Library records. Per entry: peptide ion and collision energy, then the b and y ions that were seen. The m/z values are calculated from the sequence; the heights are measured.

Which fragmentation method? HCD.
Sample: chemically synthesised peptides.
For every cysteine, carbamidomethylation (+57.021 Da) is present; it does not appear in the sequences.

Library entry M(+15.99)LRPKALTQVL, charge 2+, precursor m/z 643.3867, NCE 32
{528.305, 1000} (b9++)
{577.839, 826} (b10++)
{826.497, 730} (b7+)
{231.170, 585} (y2+)
{132.102, 534} (y1+)
{713.413, 454} (b6+)
{464.276, 452} (b8++)
{417.228, 440} (b3+)
{927.544, 428} (b8+)
{1055.603, 297} (b9+)

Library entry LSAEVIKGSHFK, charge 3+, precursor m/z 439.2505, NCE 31
{601.830, 1000} (y11++)
{703.389, 442} (y6+)
{575.294, 434} (y5+)
{816.473, 398} (y7+)
{558.314, 363} (y10++)
{294.181, 197} (y2+)
{522.795, 177} (y9++)
{915.541, 162} (y8+)
{458.274, 161} (y8++)
{201.123, 138} (b2+)
{147.113, 130} (y1+)
{1044.584, 74} (y9+)
{500.271, 62} (b5+)
{431.240, 61} (y3+)
{352.198, 51} (y6++)
{518.272, 47} (y4+)
{408.740, 45} (y7++)
{401.203, 44} (b4+)
{798.472, 29} (b8+)
{272.160, 23} (b3+)

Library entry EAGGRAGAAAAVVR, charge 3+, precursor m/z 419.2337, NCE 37
{444.293, 1000} (y4+)
{515.330, 721} (y5+)
{175.119, 624} (y1+)
{373.256, 616} (y3+)
{528.307, 439} (y12++)
{274.187, 386} (y2+)
{586.367, 237} (y6+)
{563.826, 173} (y13++)
{714.426, 133} (y8+)
{785.463, 121} (y9+)
{541.291, 69} (b13++)
{657.404, 58} (y7+)
{258.169, 38} (y5++)
{499.796, 38} (y11++)
{201.087, 25} (b2+)
{741.364, 19} (b9+)
{670.327, 18} (b8+)
{187.132, 15} (y3++)
{471.286, 6} (y10++)
{222.650, 5} (y4++)
{812.401, 5} (b10+)

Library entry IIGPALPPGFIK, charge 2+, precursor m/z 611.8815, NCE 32
{561.340, 1000} (y5+)
{842.513, 485} (y8+)
{421.760, 199} (y8++)
{381.250, 127} (b4+)
{147.113, 109} (y1+)
{662.424, 90} (b7+)
{260.197, 62} (y2+)
{452.287, 58} (b5+)
{227.175, 48} (b2+)
{963.566, 43} (b10+)
{407.265, 43} (y3+)
{816.498, 31} (b9+)
{658.392, 24} (y6+)

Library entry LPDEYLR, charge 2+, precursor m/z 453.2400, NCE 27
{396.698, 1000} (y6++)
{695.336, 274} (y5+)
{792.389, 259} (y6+)
{580.309, 97} (y4+)
{451.266, 43} (y3+)
{211.144, 27} (b2+)
{175.119, 20} (y1+)
{288.203, 10} (y2+)
{326.171, 7} (b3+)
{618.277, 5} (b5+)
{455.214, 4} (b4+)
{348.172, 2} (y5++)
{731.361, 1} (b6+)